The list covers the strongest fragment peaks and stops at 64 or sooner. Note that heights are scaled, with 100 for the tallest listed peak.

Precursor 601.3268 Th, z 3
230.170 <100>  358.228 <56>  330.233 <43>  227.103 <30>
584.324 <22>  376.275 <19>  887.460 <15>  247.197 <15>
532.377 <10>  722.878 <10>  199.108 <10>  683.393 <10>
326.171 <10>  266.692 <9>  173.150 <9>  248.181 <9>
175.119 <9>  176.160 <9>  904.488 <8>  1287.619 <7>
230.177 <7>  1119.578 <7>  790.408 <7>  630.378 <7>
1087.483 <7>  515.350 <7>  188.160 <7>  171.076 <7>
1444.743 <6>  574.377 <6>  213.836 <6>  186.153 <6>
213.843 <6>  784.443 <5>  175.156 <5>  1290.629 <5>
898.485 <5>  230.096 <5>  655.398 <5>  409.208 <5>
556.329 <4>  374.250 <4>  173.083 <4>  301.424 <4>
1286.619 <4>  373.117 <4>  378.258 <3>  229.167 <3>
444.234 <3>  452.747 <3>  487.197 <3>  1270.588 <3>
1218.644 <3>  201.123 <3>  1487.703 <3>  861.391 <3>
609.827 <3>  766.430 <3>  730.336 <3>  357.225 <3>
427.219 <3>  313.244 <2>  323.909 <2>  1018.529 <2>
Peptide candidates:
- [+229.1629]-QPEVTNPC[+57.0215]DRK[+229.1629] (high)
PTMs: a TMT 6/10/11-plex tag on the N-terminus, carbamidomethylation on C8 and a TMT 6/10/11-plex tag on K11
Calculated mass: 1800.9558 Da
Intensity explained: 72%
Order not fixed by the main ion series: P2-E3, P7-D9
Marked peaks: intact tag at 230.170; b1+ at 358.228; a1+ at 330.233; int PE at 227.103; b3+ at 584.324; y1+ at 376.275; y5-NH3+ at 887.460; y2+ at 532.377; y10++ at 722.878; int PE-CO at 199.108; b4+ at 683.393; int PEV at 326.171; y2++ at 266.692; y5+ at 904.488; y7+ at 1119.578; y4-NH3+ at 790.408; y3-NH3+ at 630.378; y2-NH3+ at 515.350; y10+ at 1444.743; b5+ at 784.443; b6+ at 898.485; a4+ at 655.398; a3+ at 556.329; int PC[+57.0215]D at 373.117; y5-NH3++ at 444.234; y5++ at 452.747; b9+ at 1270.588; y8+ at 1218.644; int VT at 201.123; y8++ at 609.827; b5-H2O+ at 766.430; int PEVT at 427.219; y6+ at 1018.529

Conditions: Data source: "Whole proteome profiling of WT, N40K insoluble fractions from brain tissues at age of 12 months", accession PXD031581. The sample was taken from Mus musculus. Sample conditions: run type: fraction series; material: hippocampus; time: 12 months of age; extract: RIPA-insoluble fraction (8 M urea, 2% SDS); tmt mix: wild type and N40K transgenic; fraction: 33. For digestion, trypsin was used. Fragmentation was carried out by HCD, with Q Exactive HF as the instrument.